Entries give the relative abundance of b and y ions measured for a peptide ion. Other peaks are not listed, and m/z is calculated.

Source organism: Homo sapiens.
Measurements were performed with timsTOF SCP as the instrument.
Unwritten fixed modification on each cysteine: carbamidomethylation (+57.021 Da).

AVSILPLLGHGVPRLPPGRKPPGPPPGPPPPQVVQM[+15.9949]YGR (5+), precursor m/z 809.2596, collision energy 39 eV
258.14	16	b3+
335.65	68	y5++
371.23	8	b4+
395.20	64	y3+
484.31	41	b5+
529.82	34	b11++
542.24	25	y4+
547.28	18	y9++
581.37	47	b6+
595.80	100	y10++
670.30	41	y5+
692.86	35	y12++
705.93	7	b14++
769.37	40	y6+
818.42	17	y15++
868.43	28	y7+
1093.55	9	y9+

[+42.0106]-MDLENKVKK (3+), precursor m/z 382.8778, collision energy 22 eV
275.21	49	y2+
429.77	100	y7++
487.29	53	y8++
616.41	35	y5+
745.46	37	y6+

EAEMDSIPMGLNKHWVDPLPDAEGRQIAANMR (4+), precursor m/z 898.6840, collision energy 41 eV
330.13	86	b3+
461.17	24	b4+
576.20	46	b5+
608.81	100	y11++
663.23	71	b6+
714.85	38	y13++
771.40	51	y14++
776.31	69	b7+
803.42	21	y7+
819.92	98	y15++
877.44	40	y16++
926.97	78	y17++
1004.41	20	b9+
1020.01	62	y18++
1088.54	56	y19++

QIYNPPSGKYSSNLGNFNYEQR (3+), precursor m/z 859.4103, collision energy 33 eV
242.15	41	b2+
432.22	52	y3+
519.26	58	b4+
616.31	53	b5+
796.36	14	y13++
800.39	91	b7+
856.39	25	y6+
860.41	100	y14++
860.92	74	b16++
1027.46	19	y8+
1029.49	70	y18++
1140.54	51	y9+

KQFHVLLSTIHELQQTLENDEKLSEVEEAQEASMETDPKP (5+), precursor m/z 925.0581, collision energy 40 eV
244.17	74	y2+
257.16	31	b2+
341.22	100	y3+
377.22	45	b6++
404.23	55	b3+
456.25	75	y4+
541.29	18	b4+
557.29	69	y5+
616.78	67	y11++
640.36	40	b5+
652.88	36	b11++
686.34	35	y6+
753.44	57	b6+
781.34	43	y14++
817.38	51	y7+
837.97	35	b14++
866.52	30	b7+
902.00	17	b15++
904.41	64	y8+
952.52	62	b16++
953.56	26	b8+
975.45	39	y9+
995.45	39	y18++
1009.07	37	b17++
1054.60	24	b9+
1073.59	26	b18++
1104.49	33	y10+
1130.61	55	b19++
1167.69	45	b10+
1188.12	36	b20++
1232.55	36	y11+
1303.58	31	y12+

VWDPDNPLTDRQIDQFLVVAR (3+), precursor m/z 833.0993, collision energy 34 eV
286.15	100	b2+
401.18	46	b3+
444.29	48	y4+
498.23	43	b4+
557.38	7	y5+
672.89	56	y11++
727.30	12	b6+
775.88	36	b13++
780.93	42	y13++
832.50	31	y7+
833.40	51	b14++
886.00	29	y15++
937.44	26	b8+
943.02	20	y16++
1049.06	29	y18++
1106.57	39	y19++

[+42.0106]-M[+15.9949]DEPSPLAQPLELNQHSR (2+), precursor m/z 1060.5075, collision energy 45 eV
262.15	55	y2+
305.08	64	b2+
399.21	95	y3+
434.12	30	b3+
527.27	96	y4+
618.21	56	b5+
641.31	92	y5+
754.40	49	y6+
828.34	56	b7+
883.44	56	y7+
996.52	100	y8+
1093.57	71	y9+

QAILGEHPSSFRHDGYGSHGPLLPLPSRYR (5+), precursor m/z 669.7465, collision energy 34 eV
313.19	50	b3+
338.18	18	y2+
339.69	58	y5++
396.23	15	y6++
426.27	46	b4+
444.76	60	y7++
494.28	42	y3+
501.30	45	y8++
557.84	62	y9++
584.29	61	b11++
606.37	50	y10++
634.88	34	y11++
662.34	71	b12++
678.37	45	y5+
703.41	31	y12++
730.87	100	b13++
749.39	17	b7+
775.43	35	y14++
791.45	50	y6+
888.51	55	y7+
898.43	38	b16++
1001.59	26	y8+
1114.67	43	y9+

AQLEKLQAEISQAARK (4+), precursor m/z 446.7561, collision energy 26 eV
303.21	57	y2+
313.19	39	b3+
330.69	36	y6++
374.25	32	y3+
387.24	51	y7++
406.24	65	b7++
441.76	22	b8++
442.23	71	b4+
445.29	100	y4+
451.76	41	y8++
487.27	54	y9++
551.30	66	y10++
570.32	12	b5+
573.35	83	y5+
660.38	99	y6+
670.36	25	b12++
671.89	24	y12++
683.41	22	b6+
736.41	25	y13++
773.46	21	y7+
902.51	25	y8+
973.54	12	y9+
1101.60	5	y10+